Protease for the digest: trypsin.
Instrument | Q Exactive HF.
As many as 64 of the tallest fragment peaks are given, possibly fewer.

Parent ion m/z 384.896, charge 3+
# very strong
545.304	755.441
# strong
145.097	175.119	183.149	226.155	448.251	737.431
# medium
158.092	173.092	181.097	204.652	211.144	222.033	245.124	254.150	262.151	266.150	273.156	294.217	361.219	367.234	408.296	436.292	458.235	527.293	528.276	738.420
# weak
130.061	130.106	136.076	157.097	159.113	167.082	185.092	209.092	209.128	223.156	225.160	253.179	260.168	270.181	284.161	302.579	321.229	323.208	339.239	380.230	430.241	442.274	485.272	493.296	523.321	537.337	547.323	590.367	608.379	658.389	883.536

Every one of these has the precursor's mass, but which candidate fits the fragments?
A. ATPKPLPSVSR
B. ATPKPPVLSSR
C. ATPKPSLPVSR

A (ATPKPLPSVSR). Matches (b and y ions) = 12 for A, 7 for B and 8 for C.

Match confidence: near certain
Peak annotations: 175.119 is y1, 262.151 is y2, 361.219 is y3, 448.251 is y4, 545.304 is y5, 273.156 is y5^2, 658.389 is y6, 755.441 is y7, 883.536 is y8, 442.274 is y8^2, 173.092 is b2, 608.379 is b6, 158.092 is y1-17, 245.124 is y2-17, 430.241 is y4-18, 527.293 is y5-18, 528.276 is y5-17, 737.431 is y7-18, 738.420 is y7-17, 380.230 is b4-18, 590.367 is b6-18, 145.097 is a2, 157.097 is int(PS-28), 167.082 is int(PS-18), 183.149 is int(PL-28), 185.092 is int(PS), 211.144 is int(PL), 226.155 is int(PK), 266.150 is int(PSV-18), 284.161 is int(PSV), 323.208 is int(PKP), 339.239 is int(KPL), 436.292 is int(PKPL)